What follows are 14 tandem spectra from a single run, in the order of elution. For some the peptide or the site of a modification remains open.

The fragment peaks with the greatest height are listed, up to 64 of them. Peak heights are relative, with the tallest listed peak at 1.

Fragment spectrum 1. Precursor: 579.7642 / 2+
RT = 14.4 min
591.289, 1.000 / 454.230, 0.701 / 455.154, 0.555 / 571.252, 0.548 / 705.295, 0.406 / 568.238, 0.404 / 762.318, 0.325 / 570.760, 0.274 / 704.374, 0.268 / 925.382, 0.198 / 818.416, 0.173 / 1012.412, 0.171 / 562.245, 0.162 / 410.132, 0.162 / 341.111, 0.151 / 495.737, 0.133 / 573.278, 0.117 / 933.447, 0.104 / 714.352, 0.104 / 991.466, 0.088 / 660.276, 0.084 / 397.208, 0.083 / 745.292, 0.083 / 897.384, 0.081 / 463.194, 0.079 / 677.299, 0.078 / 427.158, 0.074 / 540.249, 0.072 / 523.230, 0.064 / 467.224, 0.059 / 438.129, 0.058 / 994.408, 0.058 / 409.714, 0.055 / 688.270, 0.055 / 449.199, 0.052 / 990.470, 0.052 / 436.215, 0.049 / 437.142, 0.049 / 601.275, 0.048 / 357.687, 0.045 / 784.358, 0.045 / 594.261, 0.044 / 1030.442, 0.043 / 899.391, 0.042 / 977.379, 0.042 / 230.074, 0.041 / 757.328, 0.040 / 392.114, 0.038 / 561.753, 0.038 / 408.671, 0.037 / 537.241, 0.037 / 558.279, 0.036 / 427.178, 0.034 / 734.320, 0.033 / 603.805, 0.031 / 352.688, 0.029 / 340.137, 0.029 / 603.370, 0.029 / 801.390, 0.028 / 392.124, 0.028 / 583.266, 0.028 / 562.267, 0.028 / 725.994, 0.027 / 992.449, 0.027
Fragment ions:
mz,ion
341.111,b4
352.688,y6 2+
397.208,y3
409.714,y7 2+
427.158,a5
436.215,y4-H2O
437.142,b5-H2O
438.129,b5-NH3
454.230,y4
455.154,b5
463.194,b9 2+
467.224,y8 2+
495.737,y9 2+
568.238,b6
570.760,p-H2O 2+
571.252,p-NH3 2+
573.278,y5-H2O
591.289,y5
677.299,a7
688.270,b7-NH3
704.374,y6
705.295,b7
734.320,a8
745.292,b8-NH3
762.318,b8
801.390,y7-NH3
818.416,y7
897.384,a9
925.382,b9
933.447,y8
990.470,y9
994.408,b10-H2O
1012.412,b10
Putative peptide: AN[Ammonia-loss]GDNLHGYSK
Match confidence: 0.75
Not ruled out: anything else [0.25]

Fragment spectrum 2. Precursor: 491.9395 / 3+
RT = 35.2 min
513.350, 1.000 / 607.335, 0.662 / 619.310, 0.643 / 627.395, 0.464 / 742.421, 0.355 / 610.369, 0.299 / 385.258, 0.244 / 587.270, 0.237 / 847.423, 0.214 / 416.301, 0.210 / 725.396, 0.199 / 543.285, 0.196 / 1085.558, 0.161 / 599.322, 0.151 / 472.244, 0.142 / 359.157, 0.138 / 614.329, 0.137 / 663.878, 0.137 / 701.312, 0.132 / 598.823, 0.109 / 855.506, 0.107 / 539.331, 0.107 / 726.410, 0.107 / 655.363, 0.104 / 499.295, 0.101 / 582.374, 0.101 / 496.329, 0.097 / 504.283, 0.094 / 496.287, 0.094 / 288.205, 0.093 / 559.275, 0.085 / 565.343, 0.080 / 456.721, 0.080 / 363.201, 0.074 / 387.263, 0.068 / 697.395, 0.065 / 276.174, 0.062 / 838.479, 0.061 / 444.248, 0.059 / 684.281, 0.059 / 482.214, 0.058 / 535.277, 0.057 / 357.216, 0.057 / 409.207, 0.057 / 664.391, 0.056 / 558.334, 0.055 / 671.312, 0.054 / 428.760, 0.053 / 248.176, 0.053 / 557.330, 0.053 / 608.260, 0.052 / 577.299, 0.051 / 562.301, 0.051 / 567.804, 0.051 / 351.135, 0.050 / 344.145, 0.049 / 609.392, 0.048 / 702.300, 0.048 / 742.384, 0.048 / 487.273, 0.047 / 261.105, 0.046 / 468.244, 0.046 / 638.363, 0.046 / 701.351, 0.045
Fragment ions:
mz,ion
344.145,int. DDI
357.216,int. IKD
359.157,int. KDD
363.201,y6-NH3 2+
416.301,y3
472.244,int. IKDD
496.329,y4-NH3
504.283,b4
513.350,y4
543.285,y9 2+
577.299,b10-H2O 2+
598.823,y10-NH3 2+
599.322,y10-NH3 2+ iso1
607.335,y10 2+
610.369,y5-NH3
619.310,b5
627.395,y5
655.363,y11-NH3 2+
663.878,y11 2+
725.396,y6-NH3
742.421,y6
838.479,y7-NH3
847.423,b7
855.506,y7
1085.558,y9
Putative peptide: FIKDDIN[Deamidated]NPIRK
Match confidence: 0.99
Explained intensity: 66%; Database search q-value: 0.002

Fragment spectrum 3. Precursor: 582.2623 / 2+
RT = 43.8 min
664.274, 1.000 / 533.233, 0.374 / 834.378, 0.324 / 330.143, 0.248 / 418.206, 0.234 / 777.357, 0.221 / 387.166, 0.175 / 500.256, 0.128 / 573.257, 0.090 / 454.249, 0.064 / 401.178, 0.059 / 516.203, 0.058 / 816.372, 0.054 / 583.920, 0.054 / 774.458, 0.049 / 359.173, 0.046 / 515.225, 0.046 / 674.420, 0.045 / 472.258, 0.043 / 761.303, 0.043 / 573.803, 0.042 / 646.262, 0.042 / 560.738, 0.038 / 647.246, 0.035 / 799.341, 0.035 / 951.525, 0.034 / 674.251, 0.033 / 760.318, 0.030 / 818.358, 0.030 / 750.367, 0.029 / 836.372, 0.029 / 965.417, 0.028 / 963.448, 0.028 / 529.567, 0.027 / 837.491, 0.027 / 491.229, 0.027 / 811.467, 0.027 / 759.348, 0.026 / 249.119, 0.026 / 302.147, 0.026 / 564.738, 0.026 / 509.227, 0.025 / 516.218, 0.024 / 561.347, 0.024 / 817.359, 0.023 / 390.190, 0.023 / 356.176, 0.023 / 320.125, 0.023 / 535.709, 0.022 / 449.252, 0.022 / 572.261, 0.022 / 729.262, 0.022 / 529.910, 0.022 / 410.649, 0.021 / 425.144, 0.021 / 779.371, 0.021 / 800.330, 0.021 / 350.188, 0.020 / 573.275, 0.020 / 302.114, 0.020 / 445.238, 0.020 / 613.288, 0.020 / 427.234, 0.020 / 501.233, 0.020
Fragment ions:
mz,ion
302.147,a3
330.143,b3
359.173,a4
387.166,b4
401.178,y3-NH3
418.206,y3
472.258,a5
491.229,y8 2+
500.256,b5
515.225,y4-H2O
516.203,y4-NH3
533.233,y4
573.257,p-H2O 2+
613.288,b6-H2O
646.262,y5-H2O
647.246,y5-NH3
664.274,y5
759.348,y6-H2O
777.357,y6
816.372,y7-H2O
817.359,y7-NH3
834.378,y7
963.448,y8-H2O
Putative peptide: [Glu->pyro-Glu]-EAFGLMDQDR
Match confidence: 0.75
Not ruled out: anything else [0.25]

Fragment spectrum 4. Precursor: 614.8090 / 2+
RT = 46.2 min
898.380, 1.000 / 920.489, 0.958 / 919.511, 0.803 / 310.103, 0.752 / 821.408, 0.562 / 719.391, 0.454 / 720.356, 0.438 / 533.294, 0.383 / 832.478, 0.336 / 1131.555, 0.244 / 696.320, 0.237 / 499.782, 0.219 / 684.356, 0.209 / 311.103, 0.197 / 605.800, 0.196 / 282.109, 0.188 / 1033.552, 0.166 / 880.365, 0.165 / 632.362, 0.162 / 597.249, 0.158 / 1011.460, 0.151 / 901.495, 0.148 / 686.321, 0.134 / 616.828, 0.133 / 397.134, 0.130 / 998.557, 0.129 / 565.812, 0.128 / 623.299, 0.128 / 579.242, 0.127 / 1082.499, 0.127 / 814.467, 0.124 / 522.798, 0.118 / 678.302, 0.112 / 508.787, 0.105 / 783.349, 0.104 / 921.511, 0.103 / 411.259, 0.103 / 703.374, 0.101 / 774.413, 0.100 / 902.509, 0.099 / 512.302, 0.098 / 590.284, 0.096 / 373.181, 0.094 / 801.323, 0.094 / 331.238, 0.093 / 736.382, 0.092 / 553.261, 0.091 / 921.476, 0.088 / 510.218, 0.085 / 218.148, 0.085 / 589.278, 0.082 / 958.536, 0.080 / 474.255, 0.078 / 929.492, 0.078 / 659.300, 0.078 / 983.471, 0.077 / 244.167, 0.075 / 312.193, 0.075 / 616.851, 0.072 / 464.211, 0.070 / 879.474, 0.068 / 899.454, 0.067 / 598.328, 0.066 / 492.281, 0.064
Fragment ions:
mz,ion
218.148,y2
282.109,a3
310.103,b3
331.238,y3
397.134,b4
499.782,y10-H2O 2+
508.787,y10 2+
510.218,b5
533.294,y5
579.242,b6-H2O
597.249,b6
605.800,p-H2O 2+
632.362,y6
678.302,b7-H2O
696.320,b7
719.391,y7
783.349,b8
814.467,y8-H2O
832.478,y8
880.365,b9-H2O
898.380,b9
901.495,y9-H2O
919.511,y9
983.471,a10
998.557,y10-H2O
1011.460,b10
1082.499,b11
Putative peptide: DN[Ammonia-loss]PSLSVSDIAK
Match confidence: 0.70
Not ruled out: anything else [0.30]

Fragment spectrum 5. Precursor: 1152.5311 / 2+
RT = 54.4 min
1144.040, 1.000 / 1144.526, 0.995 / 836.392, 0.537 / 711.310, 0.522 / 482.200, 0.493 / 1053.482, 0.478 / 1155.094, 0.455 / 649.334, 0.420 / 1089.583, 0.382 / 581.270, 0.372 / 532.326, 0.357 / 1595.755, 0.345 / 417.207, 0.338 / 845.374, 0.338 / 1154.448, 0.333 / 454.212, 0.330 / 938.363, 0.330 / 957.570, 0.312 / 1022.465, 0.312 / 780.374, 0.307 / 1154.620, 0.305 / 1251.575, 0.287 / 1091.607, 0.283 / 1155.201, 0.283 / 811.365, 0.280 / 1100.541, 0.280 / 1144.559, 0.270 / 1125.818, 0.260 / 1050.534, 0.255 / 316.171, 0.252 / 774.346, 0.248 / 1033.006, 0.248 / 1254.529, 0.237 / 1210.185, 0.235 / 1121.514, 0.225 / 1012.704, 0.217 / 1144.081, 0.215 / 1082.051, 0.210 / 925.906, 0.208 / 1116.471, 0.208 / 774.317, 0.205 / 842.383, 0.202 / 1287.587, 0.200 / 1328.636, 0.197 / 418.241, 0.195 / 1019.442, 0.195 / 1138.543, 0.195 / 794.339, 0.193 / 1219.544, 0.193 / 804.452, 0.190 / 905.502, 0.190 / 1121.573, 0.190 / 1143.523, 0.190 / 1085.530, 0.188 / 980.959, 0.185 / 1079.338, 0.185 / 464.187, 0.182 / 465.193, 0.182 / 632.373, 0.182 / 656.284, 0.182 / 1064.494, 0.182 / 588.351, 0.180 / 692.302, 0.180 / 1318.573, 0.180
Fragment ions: no assignments
Putative peptide: no peptide assigned

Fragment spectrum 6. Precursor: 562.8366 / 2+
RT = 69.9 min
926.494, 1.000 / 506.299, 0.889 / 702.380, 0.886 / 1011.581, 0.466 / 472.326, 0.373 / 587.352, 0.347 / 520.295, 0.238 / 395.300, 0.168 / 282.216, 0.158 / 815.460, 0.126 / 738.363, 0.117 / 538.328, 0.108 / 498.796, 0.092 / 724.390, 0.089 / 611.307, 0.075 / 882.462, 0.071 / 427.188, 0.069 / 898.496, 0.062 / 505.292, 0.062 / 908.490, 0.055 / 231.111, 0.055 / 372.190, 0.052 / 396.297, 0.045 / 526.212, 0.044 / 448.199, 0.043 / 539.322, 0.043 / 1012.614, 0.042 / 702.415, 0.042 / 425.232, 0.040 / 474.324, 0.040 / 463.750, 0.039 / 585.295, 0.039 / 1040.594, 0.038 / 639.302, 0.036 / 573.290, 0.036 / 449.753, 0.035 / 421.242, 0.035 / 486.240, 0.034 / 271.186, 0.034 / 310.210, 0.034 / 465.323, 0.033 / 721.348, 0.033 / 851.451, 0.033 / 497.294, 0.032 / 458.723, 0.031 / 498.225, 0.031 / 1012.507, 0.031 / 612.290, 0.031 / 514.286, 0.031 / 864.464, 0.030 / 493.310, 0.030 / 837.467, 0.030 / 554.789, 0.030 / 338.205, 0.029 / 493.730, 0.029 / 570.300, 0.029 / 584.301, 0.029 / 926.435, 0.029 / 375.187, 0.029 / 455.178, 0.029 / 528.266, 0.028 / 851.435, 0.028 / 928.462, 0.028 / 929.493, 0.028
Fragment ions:
mz,ion
282.216,a3
310.210,b3
449.753,y8 2+
472.326,y4
497.294,y9-H2O 2+
506.299,y9 2+
538.328,b5
587.352,y5
702.380,y6
724.390,b7
815.460,y7
837.467,b8
898.496,y8
1011.581,y9
Putative peptide: IIT[Dehydrated]LDDALLR
Match confidence: 0.90
Explained intensity: 52%; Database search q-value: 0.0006

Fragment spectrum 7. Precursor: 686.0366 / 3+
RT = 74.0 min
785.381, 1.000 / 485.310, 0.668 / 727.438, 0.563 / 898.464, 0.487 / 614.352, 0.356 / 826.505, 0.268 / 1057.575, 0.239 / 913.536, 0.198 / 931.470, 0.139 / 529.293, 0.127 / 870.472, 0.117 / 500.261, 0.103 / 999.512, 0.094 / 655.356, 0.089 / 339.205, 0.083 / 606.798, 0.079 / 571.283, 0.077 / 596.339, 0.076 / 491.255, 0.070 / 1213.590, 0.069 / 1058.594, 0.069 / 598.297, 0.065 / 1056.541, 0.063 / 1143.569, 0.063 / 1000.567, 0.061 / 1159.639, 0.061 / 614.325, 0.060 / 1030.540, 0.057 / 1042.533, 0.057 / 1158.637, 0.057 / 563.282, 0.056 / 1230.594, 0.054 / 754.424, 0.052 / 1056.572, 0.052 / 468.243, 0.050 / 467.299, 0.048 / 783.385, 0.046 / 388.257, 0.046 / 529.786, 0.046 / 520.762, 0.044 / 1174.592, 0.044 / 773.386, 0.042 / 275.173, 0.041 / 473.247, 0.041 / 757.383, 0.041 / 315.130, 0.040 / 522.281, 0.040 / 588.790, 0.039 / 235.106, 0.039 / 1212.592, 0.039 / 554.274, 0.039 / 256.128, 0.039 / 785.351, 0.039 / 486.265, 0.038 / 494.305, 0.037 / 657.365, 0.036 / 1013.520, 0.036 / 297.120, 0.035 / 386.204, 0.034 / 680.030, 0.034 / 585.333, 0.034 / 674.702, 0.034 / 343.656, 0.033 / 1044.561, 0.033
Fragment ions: no assignments
Putative peptide: unassigned

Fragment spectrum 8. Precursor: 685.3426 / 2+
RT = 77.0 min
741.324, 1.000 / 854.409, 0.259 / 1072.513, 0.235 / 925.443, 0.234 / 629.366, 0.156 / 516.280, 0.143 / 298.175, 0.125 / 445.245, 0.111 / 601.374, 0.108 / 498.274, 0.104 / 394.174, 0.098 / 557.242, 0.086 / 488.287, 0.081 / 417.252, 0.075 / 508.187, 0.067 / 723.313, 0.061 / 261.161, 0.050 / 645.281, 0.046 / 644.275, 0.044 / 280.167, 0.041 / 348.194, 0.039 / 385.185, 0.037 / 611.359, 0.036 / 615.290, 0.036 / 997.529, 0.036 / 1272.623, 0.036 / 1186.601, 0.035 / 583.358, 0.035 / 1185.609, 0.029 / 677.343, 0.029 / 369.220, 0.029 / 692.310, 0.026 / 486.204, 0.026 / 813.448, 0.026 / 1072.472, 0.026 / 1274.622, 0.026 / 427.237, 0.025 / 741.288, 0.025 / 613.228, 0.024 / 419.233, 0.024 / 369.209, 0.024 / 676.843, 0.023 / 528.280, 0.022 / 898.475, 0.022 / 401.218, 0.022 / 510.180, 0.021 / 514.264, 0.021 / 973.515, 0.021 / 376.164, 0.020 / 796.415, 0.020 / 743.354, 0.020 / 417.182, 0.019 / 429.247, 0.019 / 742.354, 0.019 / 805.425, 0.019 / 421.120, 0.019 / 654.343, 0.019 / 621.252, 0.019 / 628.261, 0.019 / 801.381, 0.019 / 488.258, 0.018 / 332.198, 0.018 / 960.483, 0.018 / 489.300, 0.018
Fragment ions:
mz,ion
261.161,int. IF
280.167,b3-H2O
298.175,b3
332.198,int. IFA
348.194,int. SIF
376.164,y3-H2O
394.174,y3
417.252,a4
427.237,b4-H2O
429.247,int. FALP
445.245,b4
488.287,a5
498.274,b5-H2O
508.187,int. PSYC[Carbamidomethyl]
516.280,b5
557.242,y4
601.374,a6
611.359,b6-H2O
629.366,b6
644.275,y5
723.313,y6-H2O
741.324,y6
813.448,b8
854.409,y7
925.443,y8
1072.513,y9
1185.609,y10
1272.623,y11
Putative peptide: PSIFALPSYC[Carbamidomethyl]SK
Match confidence: 0.99
Explained intensity: 79%; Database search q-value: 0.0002

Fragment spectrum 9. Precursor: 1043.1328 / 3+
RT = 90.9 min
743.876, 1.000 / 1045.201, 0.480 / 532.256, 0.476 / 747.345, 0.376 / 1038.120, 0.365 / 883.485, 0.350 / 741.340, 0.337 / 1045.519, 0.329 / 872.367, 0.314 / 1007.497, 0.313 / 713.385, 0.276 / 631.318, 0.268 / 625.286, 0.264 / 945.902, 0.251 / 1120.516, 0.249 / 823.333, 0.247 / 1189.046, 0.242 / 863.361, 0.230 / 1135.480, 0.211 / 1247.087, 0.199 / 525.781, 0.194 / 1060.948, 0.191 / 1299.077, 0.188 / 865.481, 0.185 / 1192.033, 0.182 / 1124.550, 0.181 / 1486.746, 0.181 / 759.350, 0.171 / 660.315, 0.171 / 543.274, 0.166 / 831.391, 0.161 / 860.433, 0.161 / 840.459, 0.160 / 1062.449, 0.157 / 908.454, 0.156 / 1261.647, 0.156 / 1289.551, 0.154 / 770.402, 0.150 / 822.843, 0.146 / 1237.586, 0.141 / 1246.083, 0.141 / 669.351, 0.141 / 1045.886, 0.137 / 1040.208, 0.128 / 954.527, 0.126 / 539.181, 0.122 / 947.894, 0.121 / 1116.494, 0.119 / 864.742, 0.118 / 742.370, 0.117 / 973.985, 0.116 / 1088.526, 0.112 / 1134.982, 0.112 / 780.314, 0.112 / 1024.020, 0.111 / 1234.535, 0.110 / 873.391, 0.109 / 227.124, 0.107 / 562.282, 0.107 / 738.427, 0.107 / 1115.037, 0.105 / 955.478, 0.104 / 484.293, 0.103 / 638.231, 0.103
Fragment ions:
mz,ion
532.256,y4
638.231,b5
660.315,y5
742.370,y12 2+
747.345,y6
822.843,b14 2+
1116.494,b9
1120.516,y19 2+
1189.046,y20 2+
1234.535,b21 2+
1289.551,b22-H2O 2+
Putative peptide: C[Pyro-carbamidomethyl]YVMTIHDLGC[Carbamidomethyl]SHSIFTEFVSQPEMR
Match confidence: 0.35
Not ruled out: anything else [0.65]

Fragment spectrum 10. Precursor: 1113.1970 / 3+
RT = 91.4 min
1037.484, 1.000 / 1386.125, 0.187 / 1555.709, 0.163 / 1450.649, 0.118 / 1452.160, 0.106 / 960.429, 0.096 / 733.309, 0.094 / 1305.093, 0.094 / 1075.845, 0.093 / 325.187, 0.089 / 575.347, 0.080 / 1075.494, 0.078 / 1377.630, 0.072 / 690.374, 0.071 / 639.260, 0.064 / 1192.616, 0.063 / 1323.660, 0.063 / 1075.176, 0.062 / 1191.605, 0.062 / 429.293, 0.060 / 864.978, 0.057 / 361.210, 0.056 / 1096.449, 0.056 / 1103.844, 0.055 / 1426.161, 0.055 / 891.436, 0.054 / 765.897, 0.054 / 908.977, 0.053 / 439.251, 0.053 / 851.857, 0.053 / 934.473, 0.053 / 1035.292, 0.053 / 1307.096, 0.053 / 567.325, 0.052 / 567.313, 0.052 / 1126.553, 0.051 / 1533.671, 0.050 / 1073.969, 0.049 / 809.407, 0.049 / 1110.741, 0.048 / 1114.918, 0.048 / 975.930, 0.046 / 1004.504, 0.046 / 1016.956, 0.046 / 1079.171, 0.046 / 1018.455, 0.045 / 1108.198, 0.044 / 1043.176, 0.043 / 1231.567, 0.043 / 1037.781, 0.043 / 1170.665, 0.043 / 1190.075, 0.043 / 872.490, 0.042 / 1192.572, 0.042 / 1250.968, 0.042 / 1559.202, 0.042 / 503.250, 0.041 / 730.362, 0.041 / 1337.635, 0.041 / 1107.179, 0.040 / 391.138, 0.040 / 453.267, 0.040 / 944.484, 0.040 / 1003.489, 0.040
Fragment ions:
mz,ion
325.187,b3
361.210,y3
453.267,int. LPVE[Methyl]
503.250,int. PVE[Methyl]Y
567.313,b5
575.347,y5
690.374,y6
960.429,b8
1037.484,y28 3+
1073.969,b19 2+
1075.176,y29 3+
1107.179,p-H2O 3+
1191.605,y11
1192.616,y11 iso1
1377.630,y25-NH3 2+
1386.125,y25 2+
1555.709,y28 2+
Putative peptide: NLPVE[Methyl]YDDESMSQSISHSIISSVDDITVDK
Match confidence: 0.35
Not ruled out: anything else [0.65]

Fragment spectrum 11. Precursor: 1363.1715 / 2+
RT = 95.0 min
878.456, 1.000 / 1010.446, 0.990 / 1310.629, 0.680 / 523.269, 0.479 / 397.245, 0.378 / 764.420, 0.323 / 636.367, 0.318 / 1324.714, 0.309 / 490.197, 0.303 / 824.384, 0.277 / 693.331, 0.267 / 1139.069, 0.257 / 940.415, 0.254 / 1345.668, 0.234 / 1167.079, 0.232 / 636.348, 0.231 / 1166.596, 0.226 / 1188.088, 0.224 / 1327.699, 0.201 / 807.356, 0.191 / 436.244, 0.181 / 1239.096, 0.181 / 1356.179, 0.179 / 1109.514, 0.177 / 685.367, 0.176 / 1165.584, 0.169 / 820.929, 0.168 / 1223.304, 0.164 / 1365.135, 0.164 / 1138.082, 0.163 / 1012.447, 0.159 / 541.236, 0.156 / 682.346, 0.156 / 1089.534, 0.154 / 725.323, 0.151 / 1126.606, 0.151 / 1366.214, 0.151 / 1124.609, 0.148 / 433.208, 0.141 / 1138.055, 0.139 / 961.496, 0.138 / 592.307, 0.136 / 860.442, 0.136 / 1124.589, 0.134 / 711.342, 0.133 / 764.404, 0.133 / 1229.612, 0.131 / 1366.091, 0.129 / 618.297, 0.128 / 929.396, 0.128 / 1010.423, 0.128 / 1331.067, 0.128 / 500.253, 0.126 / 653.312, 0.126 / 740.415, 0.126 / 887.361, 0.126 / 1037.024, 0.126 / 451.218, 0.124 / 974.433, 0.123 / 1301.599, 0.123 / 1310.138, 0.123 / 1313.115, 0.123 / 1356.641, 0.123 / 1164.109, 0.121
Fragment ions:
mz,ion
433.208,b4-H2O
436.244,y4
451.218,b4
523.269,y5
636.348,y6
653.312,b6
764.420,y7
807.356,b8-NH3
824.384,b8
860.442,y8-H2O
878.456,y8
1010.446,b10
1037.024,y19 2+
1124.589,y10
1138.055,y21 2+
1229.612,y23-NH3 2+
1324.714,y12
Putative peptide: YSTVTTGNDAPFFSIFVNQLSTSTK
Match confidence: 0.40
Not ruled out: anything else [0.60]

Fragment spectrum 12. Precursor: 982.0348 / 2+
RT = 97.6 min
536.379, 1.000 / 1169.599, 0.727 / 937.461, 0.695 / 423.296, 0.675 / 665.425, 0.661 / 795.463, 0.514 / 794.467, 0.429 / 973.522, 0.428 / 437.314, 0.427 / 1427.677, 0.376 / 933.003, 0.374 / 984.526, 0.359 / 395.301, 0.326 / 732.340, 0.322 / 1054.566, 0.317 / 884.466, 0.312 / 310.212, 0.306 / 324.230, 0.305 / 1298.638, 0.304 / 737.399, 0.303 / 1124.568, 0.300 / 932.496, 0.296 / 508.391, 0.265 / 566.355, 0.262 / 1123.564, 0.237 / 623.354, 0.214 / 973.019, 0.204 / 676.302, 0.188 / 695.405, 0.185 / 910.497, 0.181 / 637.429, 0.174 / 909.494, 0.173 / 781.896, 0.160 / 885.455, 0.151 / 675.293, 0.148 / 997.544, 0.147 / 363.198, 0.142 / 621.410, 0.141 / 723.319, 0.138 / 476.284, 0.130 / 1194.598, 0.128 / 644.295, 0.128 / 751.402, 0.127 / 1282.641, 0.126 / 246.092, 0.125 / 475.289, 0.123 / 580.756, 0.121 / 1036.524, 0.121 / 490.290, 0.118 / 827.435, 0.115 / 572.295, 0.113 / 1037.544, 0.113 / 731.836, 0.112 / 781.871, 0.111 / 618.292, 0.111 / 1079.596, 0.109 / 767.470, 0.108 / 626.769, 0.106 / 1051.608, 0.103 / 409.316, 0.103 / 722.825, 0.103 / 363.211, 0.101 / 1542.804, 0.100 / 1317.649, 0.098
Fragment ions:
mz,ion
310.212,b3
324.230,int. PIL
363.198,y3
395.301,a4
423.296,b4
437.314,int. PILL
476.284,y4
536.379,b5
566.355,int. PILLE
623.354,y5
637.429,a6
665.425,b6
737.399,y6
794.467,b7
827.435,y14 2+
884.466,y7
932.496,y16 2+
933.003,y16 2+ iso1
973.019,p-H2O 2+
973.522,p-NH3 2+
1051.608,a10
1079.596,b10
1169.599,y10
1298.638,y11
1427.677,y12
Putative peptide: VPILLEET[Formyl]GVFNFLSTR
Match confidence: 0.85
Not ruled out: anything else [0.15]
Explained intensity: 55%; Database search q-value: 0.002

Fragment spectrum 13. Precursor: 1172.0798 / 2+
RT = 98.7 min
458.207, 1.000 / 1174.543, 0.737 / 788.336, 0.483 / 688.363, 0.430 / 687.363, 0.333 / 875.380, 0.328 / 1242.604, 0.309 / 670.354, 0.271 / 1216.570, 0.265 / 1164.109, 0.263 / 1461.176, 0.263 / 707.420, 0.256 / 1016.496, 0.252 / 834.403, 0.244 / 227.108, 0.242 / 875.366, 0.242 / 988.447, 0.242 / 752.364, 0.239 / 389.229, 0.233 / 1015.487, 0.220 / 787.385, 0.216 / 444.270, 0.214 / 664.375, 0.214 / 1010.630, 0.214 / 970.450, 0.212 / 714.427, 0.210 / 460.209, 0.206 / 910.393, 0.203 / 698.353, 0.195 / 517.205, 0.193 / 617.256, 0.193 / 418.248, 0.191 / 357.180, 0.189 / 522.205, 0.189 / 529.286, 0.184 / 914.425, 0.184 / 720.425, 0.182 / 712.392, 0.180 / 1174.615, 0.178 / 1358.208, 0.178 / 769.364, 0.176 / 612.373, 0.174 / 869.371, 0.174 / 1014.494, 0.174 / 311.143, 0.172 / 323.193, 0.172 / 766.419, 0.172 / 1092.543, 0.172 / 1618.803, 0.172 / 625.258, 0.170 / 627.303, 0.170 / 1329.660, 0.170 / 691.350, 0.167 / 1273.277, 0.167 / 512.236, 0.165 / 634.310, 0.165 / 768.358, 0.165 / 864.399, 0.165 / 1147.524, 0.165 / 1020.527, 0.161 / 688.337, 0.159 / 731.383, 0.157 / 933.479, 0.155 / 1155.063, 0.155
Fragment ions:
mz,ion
311.143,b2
458.207,b3
768.358,b7-H2O
788.336,y7
875.380,y8
970.450,y9-H2O
988.447,y9
1014.494,b9
1216.570,y11
1242.604,b11
1329.660,y12
Putative peptide: FYFVSAADLLDILSN[Deamidated]GNEPEK
Match confidence: 0.35
Not ruled out: FYFVSAADLLDILSNGN[Deamidated]EPEK [0.10]; anything else [0.55]

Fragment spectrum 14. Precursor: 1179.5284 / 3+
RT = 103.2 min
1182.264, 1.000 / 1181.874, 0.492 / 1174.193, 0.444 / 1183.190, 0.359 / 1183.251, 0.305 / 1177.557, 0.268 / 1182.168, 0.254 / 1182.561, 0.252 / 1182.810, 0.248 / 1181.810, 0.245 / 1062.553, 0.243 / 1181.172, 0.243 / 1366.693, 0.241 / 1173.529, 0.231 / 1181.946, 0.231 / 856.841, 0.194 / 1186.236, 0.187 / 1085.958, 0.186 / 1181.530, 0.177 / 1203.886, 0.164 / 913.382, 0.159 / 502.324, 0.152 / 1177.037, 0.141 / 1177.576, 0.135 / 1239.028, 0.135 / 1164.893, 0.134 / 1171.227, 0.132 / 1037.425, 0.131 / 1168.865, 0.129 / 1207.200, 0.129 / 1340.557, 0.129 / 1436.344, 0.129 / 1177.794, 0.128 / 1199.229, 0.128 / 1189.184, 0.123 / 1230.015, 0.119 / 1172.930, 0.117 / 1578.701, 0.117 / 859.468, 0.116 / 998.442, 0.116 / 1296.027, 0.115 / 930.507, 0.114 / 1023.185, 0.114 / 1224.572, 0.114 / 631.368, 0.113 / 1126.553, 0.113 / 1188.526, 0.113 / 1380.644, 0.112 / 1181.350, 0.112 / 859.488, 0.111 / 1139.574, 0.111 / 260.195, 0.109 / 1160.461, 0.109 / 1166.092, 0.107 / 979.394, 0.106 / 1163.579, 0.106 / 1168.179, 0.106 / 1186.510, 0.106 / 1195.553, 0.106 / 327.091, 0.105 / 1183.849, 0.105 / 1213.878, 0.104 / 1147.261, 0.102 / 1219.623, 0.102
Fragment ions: no assignments
Putative peptide: none found

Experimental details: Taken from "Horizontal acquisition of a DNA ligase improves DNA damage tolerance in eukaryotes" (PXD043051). Biological source: Adineta vaga. Peptides were generated by digestion with trypsin. The mass spectrometer was timsTOF Pro.